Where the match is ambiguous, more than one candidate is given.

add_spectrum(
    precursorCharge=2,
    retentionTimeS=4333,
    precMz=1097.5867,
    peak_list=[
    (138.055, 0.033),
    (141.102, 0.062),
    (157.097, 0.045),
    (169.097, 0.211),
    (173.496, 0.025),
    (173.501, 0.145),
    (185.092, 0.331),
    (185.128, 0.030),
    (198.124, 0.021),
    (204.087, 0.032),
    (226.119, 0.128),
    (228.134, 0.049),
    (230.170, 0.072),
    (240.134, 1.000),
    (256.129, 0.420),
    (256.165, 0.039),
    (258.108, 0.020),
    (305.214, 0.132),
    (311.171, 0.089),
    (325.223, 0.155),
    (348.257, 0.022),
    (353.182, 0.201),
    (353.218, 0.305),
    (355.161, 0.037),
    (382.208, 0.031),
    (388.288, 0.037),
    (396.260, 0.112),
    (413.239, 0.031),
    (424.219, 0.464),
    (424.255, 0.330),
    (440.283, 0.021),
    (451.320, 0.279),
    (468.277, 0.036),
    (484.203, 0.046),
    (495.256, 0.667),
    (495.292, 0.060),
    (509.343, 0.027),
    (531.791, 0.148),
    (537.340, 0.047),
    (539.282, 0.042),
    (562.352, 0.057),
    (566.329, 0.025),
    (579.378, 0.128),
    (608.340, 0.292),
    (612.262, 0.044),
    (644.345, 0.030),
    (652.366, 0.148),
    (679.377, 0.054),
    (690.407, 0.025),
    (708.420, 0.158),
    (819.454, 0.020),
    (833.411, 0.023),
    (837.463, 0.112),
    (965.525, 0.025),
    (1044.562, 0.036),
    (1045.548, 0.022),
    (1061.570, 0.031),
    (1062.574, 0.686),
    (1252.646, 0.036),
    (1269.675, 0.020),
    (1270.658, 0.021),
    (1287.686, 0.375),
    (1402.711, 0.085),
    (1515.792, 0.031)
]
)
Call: [Acetyl]-AAAPAALALDPQPQEEQK[TMTpro]
Conf.: 0.99
Modified residues: acetylation on the N-terminus and a TMTpro tag on K18
Theoretical neutral mass: 2193.1602 Da
Precursor error: -0.6 ppm
Bond coverage: 15 of 17
Observed mass: 2193.159 Da
Order not fixed by the main ion series: A1-A2, P11-Q12
Annotated peaks: int. AP-CO = 141.102, a2 = 157.097, int. AP = 169.097, b2 = 185.092, int. AL = 185.128, int. PQ-CO = 198.124, int. PQ = 226.119, a3 = 228.134, int. AAP = 240.134, b3 = 256.129, int. AAL = 256.165, int. QE = 258.108, intact tag = 305.214, int. AAPA = 311.171, b4 = 353.182, int. PAAL = 353.218, int. PQE = 355.161, int. LALD = 413.239, b5 = 424.219, int. PAALA = 424.255, y1 = 451.320, int. PQEE = 484.203, b6 = 495.256, int. PAALAL = 537.340, y2-NH3 = 562.352, y2 = 579.378, b7 = 608.340, int. PQEEQ = 612.262, b8 = 679.377, y3-H2O = 690.407, y3 = 708.420, y4-H2O = 819.454, y4 = 837.463, y5 = 965.525, y6-H2O = 1044.562, y6-NH3 = 1045.548, y6 = 1062.574, y8-H2O = 1269.675, y8-NH3 = 1270.658, y8 = 1287.686, y9 = 1402.711, y10 = 1515.792

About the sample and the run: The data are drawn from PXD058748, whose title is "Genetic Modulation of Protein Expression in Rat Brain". Organism: Rattus norvegicus. Experimental condition: material: whole brain. Proteins were digested with trypsin. Fragmentation was carried out by HCD, with Orbitrap Fusion as the instrument.